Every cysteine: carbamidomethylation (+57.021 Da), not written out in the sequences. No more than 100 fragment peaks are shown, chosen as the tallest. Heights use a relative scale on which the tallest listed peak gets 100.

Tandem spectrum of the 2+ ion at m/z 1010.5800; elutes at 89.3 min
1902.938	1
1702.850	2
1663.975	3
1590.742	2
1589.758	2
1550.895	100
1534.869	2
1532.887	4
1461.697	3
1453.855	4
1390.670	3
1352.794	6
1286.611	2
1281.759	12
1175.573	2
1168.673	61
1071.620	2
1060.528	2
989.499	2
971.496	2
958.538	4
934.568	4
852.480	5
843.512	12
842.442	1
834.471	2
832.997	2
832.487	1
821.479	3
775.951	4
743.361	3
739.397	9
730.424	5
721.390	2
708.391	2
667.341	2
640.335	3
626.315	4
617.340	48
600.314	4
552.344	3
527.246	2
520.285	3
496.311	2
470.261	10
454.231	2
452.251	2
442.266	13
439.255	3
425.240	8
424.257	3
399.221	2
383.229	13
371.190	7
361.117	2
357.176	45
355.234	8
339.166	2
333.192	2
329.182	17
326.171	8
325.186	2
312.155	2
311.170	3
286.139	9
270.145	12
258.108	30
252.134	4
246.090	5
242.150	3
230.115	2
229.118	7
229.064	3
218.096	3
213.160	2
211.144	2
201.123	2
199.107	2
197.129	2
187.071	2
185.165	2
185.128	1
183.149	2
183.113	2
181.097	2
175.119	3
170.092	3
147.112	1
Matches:
1. AGEVIPTALPLDLIPPTFR, 99%
Elemental formula: C95H154N22O26; Precursor mass error: +2.5 ppm; Explained intensity: 80%; Bond coverage: 13 of 18
Interpreted peaks:
| m/z | ion |
|---|---|
| 175.119 | y1 |
| 181.097 | int(PT-H2O) |
| 183.149 | int(IP-CO) |
| 185.128 | int(AL) |
| 185.165 | int(VI-CO) |
| 187.071 | int(GE) |
| 199.107 | int(PT) |
| 201.123 | int(EV-CO) |
| 211.144 | int(IP) |
| 213.160 | int(VI) |
| 229.118 | int(EV) |
| 230.115 | a3 |
| 252.134 | int(PTA-H2O) |
| 258.108 | b3 |
| 270.145 | int(PTA) |
| 286.139 | int(GEV) |
| 326.171 | int(PLD) |
| 329.182 | a4 |
| 339.166 | b4-H2O |
| 357.176 | b4 |
| 383.229 | int(IPTA) |
| 399.221 | int(GEVI) |
| 439.255 | int(EVIP) |
| 442.266 | a5 |
| 452.251 | b5-H2O |
| 470.261 | b5 |
| 520.285 | y4 |
| 600.314 | y5-NH3 |
| 617.340 | y5 |
| 721.390 | b8-H2O |
| 730.424 | y6 |
| 739.397 | b8 |
| 775.951 | y14++ |
| 832.487 | y15++ |
| 834.471 | b9-H2O |
| 843.512 | y7 |
| 852.480 | b9 |
| 958.538 | y8 |
| 1071.620 | y9 |
| 1168.673 | y10 |
| 1281.759 | y11 |
| 1352.794 | y12 |
| 1532.887 | y14-H2O |
| 1550.895 | y14 |
| 1663.975 | y15 |

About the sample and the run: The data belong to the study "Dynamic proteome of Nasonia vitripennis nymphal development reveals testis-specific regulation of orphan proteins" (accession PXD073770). Material from Nasonia vitripennis was analysed. Protease for the digest: trypsin. Instrument for these spectra: Q Exactive HF.